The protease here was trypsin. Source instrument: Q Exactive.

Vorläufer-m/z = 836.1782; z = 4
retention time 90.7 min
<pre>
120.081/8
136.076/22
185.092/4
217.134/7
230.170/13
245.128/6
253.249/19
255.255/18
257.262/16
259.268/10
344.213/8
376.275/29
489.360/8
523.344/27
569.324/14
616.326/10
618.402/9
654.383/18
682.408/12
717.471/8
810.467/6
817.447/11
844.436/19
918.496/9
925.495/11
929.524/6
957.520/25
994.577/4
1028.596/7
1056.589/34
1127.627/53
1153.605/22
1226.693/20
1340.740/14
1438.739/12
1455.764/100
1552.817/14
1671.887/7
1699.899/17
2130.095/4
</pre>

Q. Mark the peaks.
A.
m/z 120.08: imm(F)
m/z 136.08: imm(Y)
m/z 217.13: PF-CO internal
m/z 230.17: whole tag
m/z 245.13: PF internal
m/z 376.28: y1
m/z 523.34: y2
m/z 616.33: b3
m/z 654.38: y3
m/z 817.45: y4
m/z 844.44: b5
m/z 918.50: y5
m/z 929.52: a6
m/z 957.52: b6
m/z 1028.60: a7
m/z 1056.59: b7
m/z 1127.63: b8
m/z 1226.69: b9
m/z 1340.74: b10
m/z 1438.74: b11-NH3
m/z 1455.76: b11
m/z 1552.82: b12
m/z 1671.89: a13
m/z 1699.90: b13
m/z 2130.10: b17

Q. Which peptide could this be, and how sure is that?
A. (tmt)-RDDVELVAVNDPFITTDYMTYMFK(tmt) - near certain

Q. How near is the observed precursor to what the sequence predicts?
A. Expected m/z 836.1764; deviation +2.1 ppm.